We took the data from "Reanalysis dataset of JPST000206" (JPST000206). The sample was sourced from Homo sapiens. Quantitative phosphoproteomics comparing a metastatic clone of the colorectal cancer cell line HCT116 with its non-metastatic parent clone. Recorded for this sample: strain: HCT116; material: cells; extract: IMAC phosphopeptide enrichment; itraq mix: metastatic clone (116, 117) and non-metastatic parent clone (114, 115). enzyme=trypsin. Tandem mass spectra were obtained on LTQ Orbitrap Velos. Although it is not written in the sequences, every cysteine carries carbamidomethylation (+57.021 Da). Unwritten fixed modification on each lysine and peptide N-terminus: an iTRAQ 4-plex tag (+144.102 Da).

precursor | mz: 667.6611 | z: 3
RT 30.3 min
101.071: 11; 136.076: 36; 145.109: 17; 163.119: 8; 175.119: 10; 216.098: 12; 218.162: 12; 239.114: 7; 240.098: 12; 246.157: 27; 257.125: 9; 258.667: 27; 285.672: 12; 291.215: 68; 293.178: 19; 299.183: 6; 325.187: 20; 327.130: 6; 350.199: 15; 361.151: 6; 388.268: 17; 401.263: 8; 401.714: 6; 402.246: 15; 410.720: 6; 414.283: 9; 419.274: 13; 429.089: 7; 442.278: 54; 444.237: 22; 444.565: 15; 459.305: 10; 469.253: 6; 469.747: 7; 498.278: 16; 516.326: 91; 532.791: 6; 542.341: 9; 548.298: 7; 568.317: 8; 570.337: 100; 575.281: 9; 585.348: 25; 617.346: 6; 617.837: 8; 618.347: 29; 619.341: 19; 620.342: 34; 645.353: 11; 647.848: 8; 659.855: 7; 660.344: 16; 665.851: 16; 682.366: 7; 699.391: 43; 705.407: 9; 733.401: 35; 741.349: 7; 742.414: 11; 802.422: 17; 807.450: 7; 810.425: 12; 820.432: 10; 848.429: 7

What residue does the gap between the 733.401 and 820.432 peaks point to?
The residue matching the gap of 87.031 is serine (S), residue mass 87.032.

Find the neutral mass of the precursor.
Computed: 1999.961 Da. Method: (m/z − 1.00728) × 3.

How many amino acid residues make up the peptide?
A total of 14 residues.

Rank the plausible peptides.
#1 TPVQYSQQQNS[Phospho]PQK, very strong, 99%

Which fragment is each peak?
mz,ion
101.07,imm(Q)
136.08,imm(Y)
145.11,whole tag
216.10,internal-SQ
218.16,a1
246.16,b1
257.13,internal-QQ
258.67,y3++
291.22,y1
293.18,y4-H3PO4++
325.19,internal-PVQ
350.20,y5-H3PO4++
401.26,y2-H2O
402.25,y2-NH3
414.28,a3
419.27,y2
442.28,b3
516.33,y3
542.34,a4
570.34,b4
575.28,internal-PVQYS
585.35,y4-H3PO4
699.39,y5-H3PO4
705.41,a5
733.40,b5
802.42,b6-H2O
820.43,b6

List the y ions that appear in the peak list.
y1, y2 and y3.

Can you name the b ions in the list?
b1, b3, b4, b5 and b6.